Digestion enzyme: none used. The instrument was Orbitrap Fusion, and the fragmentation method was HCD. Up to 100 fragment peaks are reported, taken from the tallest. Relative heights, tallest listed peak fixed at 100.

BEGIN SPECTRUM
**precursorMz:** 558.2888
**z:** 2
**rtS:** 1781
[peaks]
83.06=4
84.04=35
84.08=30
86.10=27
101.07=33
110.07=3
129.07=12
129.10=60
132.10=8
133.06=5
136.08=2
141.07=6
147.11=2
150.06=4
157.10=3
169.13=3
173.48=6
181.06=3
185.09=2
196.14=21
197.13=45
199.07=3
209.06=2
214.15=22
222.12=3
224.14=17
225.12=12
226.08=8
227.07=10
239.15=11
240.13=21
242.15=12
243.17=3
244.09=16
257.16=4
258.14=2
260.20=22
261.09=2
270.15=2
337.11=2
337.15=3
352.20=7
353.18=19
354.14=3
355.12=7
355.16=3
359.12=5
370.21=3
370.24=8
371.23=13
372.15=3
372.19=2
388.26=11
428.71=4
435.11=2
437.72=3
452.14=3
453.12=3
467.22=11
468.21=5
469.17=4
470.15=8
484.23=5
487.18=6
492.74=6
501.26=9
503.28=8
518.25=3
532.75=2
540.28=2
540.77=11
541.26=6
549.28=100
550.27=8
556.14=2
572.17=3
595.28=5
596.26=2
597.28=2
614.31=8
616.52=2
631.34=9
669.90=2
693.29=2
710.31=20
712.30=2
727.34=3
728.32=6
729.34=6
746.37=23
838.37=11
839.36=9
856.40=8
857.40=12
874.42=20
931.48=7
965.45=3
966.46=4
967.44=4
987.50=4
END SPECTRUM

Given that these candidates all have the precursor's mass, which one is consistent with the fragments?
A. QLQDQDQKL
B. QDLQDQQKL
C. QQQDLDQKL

The peptide is QLQDQDQKL (A). Matched b and y ions per candidate: 13 for A, 8 for B and 7 for C.

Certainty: 0.99
Peak identities:
549.28 → precursor-H2O++
84.04 → imm. Q-NH3
101.07 → a1
84.08 → imm. K-NH3
86.10 → imm. L/I
746.37 → y6
214.15 → a2
260.20 → y2
710.31 → b6-H2O
874.42 → y7
353.18 → b3-NH3
224.14 → b2-H2O
244.09 → internal QD
371.23 → y3-NH3
225.12 → b2-NH3
242.15 → b2
857.40 → y7-NH3
467.22 → b4-H2O
838.37 → b7-H2O
388.26 → y3
631.34 → y5
839.36 → b7-NH3
132.10 → y1
370.24 → y3-H2O
503.28 → y4
614.31 → y5-NH3
352.20 → b3-H2O
487.18 → internal QDQD
728.32 → b6
492.74 → b8++
729.34 → y6-NH3
484.23 → b8-NH3++
595.28 → b5-H2O
468.21 → b4-NH3
359.12 → internal DQD
967.44 → b8-NH3
428.71 → y7-H2O++
257.16 → internal QK
987.50 → y8
966.46 → b8-H2O
370.21 → b3
243.17 → y2-NH3
372.15 → internal QDQ
437.72 → y7++
596.26 → b5-NH3
372.19 → internal DQK